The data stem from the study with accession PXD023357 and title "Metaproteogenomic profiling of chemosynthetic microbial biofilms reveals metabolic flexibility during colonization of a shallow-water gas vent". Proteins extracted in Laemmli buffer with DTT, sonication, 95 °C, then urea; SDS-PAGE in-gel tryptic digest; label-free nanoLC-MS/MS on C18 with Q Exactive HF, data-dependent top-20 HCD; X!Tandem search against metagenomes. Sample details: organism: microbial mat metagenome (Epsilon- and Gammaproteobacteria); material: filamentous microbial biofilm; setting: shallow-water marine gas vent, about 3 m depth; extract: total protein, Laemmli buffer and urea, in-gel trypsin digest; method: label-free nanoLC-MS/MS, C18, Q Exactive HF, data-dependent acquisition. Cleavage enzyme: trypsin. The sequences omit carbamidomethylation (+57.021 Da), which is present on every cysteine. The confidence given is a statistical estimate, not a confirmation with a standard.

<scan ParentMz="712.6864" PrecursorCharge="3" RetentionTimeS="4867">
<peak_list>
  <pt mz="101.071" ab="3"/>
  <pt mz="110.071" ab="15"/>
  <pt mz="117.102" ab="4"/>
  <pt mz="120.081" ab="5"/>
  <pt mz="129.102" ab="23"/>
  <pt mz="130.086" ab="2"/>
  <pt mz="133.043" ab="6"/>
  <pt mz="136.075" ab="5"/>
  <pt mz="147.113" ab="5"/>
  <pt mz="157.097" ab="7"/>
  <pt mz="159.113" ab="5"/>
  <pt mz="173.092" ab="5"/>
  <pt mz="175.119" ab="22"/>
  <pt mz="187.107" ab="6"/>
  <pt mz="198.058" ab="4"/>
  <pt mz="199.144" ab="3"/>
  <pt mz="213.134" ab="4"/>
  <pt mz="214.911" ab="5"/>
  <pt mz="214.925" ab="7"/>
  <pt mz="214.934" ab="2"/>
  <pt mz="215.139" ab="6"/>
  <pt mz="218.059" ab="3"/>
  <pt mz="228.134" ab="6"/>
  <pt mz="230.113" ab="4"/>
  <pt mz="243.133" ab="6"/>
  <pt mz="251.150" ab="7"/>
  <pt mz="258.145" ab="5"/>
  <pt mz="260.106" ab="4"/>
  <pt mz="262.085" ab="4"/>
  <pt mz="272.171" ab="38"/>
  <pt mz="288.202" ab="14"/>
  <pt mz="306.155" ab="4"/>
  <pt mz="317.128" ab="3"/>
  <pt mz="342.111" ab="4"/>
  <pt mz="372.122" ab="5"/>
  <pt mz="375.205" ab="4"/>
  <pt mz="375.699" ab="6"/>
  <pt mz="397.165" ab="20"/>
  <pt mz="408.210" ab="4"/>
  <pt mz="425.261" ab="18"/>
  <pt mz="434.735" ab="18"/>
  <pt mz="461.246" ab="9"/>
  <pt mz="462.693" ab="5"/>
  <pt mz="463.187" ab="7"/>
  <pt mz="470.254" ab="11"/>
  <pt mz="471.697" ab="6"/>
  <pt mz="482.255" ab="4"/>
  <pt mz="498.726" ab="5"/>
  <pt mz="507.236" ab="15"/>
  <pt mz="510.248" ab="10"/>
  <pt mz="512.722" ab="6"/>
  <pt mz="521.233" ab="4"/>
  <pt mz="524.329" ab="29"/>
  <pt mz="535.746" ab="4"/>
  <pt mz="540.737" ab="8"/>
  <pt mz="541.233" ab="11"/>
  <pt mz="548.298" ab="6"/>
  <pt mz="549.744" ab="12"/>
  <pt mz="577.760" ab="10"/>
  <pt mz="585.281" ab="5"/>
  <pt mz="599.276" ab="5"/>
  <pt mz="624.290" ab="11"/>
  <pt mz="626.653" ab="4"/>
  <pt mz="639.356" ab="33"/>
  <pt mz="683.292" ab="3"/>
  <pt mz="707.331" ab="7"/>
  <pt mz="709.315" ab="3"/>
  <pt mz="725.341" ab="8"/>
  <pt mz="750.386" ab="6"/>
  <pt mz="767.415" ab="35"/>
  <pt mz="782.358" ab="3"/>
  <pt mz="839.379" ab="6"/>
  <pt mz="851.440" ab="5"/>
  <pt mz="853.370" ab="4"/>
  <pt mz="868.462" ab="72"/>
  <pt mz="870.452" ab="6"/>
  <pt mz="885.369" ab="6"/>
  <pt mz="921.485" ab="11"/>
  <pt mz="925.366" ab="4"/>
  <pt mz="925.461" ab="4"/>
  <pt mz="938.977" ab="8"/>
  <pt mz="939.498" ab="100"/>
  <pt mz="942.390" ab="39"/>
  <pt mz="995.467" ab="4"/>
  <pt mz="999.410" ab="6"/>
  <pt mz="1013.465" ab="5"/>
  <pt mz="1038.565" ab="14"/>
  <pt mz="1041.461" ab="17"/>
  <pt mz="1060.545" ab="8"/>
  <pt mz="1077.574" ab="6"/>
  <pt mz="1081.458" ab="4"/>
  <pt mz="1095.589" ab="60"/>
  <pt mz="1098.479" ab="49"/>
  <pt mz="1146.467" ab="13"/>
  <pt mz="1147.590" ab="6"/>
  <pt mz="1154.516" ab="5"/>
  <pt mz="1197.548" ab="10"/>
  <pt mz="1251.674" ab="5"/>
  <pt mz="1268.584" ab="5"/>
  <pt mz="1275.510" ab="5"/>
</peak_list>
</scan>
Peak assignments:
175.119: y1
288.202: y2
425.261: y3
213.134: y3++
524.329: y4
639.356: y5
767.415: y6
868.462: y7
434.735: y7++
939.498: y8
470.254: y8++
1038.565: y9
1095.589: y10
548.298: y10++
1251.674: y12
870.452: y16++
938.977: y17++
260.106: b2
397.165: b3
510.248: b4
624.290: b5
725.341: b6
885.369: b7
942.390: b8
471.697: b8++
1041.461: b9
521.233: b9++
1098.479: b10
549.744: b10++
1197.548: b11
599.276: b11++
1268.584: b12
750.386: y6-NH3
375.205: y6-H2O++
375.699: y6-NH3++
851.440: y7-NH3
921.485: y8-H2O
461.246: y8-H2O++
1077.574: y10-H2O
707.331: b6-H2O
925.366: b8-NH3
462.693: b8-H2O++
463.187: b8-NH3++
512.722: b9-NH3++
1081.458: b10-NH3
540.737: b10-H2O++
541.233: b10-NH3++
482.255: a4
1013.465: a9
129.102: GV-CO internal
157.097: GV internal
173.092: AT internal
218.059: CG internal
228.134: LN internal
230.113: TQ internal
251.150: HL internal
262.085: TC internal
317.128: CGV internal
101.071: Imm-Q
110.071: Imm-H
133.043: Imm-C(cam)
Likeliest peptide: VCHLNTCGVGVATQDVHLR
How sure: 99%
Elemental formula: C88H146N30O28S2
Calculated mass: 2135.0364 Da
Error: +0.4 ppm
Cleavages seen: 17 of 18
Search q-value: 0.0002
Measured neutral mass: 2135.037 Da
Residues the ladder does not order: V1-C2